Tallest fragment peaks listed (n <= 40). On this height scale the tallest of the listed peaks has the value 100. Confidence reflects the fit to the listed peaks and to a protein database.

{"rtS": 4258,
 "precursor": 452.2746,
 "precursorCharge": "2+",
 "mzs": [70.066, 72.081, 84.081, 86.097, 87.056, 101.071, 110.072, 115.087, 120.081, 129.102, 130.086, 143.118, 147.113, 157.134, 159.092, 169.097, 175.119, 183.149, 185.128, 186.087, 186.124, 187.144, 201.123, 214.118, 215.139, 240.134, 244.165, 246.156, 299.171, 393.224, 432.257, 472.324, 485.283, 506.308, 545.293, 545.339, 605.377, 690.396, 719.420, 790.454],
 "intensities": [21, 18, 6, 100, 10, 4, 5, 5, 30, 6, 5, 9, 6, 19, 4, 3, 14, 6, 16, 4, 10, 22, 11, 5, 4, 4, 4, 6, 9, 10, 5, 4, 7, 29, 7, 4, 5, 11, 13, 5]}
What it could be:
  LANVLFAR | 99%
PTMs: none
Calculated monoisotopic mass: 902.5338 Da
Precursor error: +1.0 ppm
Matched intensity: 65%
Cleavages seen: 7 of 7
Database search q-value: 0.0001
Protein match: NADP-retinol dehydrogenase (rdh12, A0A8C4ESX3)
Measured neutral mass: 902.535 Da
Order not fixed by the main ion series: none
Fragment annotation: 175.119: y1 +R; 246.156: y2 +A; 393.224: y3 +F; 506.308: y4 +L; 605.377: y5 +V; 719.420: y6 +N; 790.454: y7 +A; 185.128: b2 +LA; 299.171: b3 +N; 157.134: a2; 186.087: internal AN; 186.124: internal NV-CO; 214.118: internal NV; 72.081: immonium V; 86.097: immonium L/I; 87.056: immonium N; 120.081: immonium F

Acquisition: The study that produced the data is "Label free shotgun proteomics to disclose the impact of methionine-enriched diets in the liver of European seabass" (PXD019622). The analysed material came from Dicentrarchus labrax. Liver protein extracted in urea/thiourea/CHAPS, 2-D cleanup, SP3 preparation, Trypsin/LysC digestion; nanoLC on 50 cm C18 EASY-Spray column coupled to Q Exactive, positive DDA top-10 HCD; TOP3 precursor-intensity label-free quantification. Recorded for this sample: material: liver; time: 85 days of feeding. Digestion: trypsin. Measured on Q Exactive.